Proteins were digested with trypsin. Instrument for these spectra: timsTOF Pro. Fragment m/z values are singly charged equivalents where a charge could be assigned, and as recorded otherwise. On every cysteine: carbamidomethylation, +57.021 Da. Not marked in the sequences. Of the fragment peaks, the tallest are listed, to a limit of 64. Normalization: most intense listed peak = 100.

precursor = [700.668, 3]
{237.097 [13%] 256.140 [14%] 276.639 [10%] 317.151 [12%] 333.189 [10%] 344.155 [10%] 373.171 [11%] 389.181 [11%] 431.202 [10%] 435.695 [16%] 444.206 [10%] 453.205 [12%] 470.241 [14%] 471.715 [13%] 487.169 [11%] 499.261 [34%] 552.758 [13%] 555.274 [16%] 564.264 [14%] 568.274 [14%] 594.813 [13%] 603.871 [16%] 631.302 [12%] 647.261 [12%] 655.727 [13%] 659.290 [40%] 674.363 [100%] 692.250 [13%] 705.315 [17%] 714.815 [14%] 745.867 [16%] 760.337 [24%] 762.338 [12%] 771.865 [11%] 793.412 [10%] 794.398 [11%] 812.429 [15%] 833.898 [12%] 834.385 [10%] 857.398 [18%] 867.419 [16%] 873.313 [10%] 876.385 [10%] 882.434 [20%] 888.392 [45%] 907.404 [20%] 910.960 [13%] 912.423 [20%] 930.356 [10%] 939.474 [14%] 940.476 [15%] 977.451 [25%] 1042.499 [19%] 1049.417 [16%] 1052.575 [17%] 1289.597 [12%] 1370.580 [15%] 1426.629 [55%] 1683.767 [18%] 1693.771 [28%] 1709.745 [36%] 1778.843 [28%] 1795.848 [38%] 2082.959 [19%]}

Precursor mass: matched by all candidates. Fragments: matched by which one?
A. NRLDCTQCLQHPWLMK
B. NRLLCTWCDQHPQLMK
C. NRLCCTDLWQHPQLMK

Result: A, NRLDCTQCLQHPWLMK. Looking at matched b and y ions, we get 13 for A, 3 for B and 2 for C.

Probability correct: 99%
What each peak is:
435.695 b7-H2O++
470.241 y7++
499.261 b4
659.290 b5
674.363 y5
705.315 b11-NH3++
760.337 b6
762.338 b12++
794.398 y6-NH3
888.392 b7
939.474 y7
940.476 y7 M+1
977.451 b15++
1052.575 y8
1289.597 b10
1426.629 b11
1709.745 b13